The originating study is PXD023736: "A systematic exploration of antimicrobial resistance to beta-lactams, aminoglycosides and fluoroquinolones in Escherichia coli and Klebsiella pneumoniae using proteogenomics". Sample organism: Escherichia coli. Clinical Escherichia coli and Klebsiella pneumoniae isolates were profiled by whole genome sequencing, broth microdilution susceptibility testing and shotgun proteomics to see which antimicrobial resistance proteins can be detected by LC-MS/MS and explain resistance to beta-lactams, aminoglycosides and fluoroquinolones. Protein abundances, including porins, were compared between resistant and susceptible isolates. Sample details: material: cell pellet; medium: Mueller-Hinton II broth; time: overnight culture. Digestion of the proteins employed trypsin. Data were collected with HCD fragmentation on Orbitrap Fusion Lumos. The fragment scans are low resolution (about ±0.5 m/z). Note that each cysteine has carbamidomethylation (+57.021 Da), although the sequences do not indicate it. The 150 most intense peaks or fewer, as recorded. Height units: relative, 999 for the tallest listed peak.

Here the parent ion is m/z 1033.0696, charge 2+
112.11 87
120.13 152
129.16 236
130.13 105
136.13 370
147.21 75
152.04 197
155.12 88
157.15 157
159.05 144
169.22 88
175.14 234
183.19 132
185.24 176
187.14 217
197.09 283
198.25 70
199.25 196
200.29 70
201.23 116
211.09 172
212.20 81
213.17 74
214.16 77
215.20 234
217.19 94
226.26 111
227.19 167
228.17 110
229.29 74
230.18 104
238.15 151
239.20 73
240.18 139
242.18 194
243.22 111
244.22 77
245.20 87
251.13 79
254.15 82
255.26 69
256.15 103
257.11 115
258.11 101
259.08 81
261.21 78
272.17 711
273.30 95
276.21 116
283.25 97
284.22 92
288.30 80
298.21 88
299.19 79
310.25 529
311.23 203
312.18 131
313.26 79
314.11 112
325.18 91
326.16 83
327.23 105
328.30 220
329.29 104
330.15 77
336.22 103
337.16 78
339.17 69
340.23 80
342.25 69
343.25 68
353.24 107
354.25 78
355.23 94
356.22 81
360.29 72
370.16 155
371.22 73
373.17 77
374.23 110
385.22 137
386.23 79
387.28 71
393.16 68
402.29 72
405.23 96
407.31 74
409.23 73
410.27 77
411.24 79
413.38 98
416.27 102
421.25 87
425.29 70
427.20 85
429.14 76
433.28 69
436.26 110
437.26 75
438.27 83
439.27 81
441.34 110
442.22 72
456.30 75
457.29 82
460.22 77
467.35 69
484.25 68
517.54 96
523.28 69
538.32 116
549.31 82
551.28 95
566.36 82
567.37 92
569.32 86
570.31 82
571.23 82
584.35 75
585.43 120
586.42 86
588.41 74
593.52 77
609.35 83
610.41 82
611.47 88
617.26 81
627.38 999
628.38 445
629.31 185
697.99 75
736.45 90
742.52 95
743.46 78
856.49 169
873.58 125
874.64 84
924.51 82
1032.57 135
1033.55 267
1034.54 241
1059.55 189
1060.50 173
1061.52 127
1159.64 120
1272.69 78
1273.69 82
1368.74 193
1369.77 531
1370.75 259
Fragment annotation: 627.38 = y6, 310.25 = b3-H2O, 628.38 = y6 M+1, 197.09 = b2-H2O, 175.14 = y1, 215.20 = b2, 328.30 = b3, 187.14 = a2, 1368.74 = y12, 1059.55 = y9, 157.15 = y1-H2O, 159.05 = W immonium, 385.22 = y3-NH3, 873.58 = y8, 441.34 = b4, 413.38 = a4, 742.52 = y7, 569.32 = b5, 874.64 = y8 M+1, 609.35 = y6-H2O, 288.30 = y2, 456.30 = y4-NH3, 402.29 = y3
Possible sequences:
  ITLLQQPLVWMDGPANLR	99%
Chemical formula: C94H153N25O25S; Error: +2.7 ppm; Explained intensity: 25%; Protein match: Omega-amidase YafV (yafV, Q47679); Residues: 6-23; Species: Escherichia coli; Residues the ladder does not order: I1-T2, P7-V9, G13-A15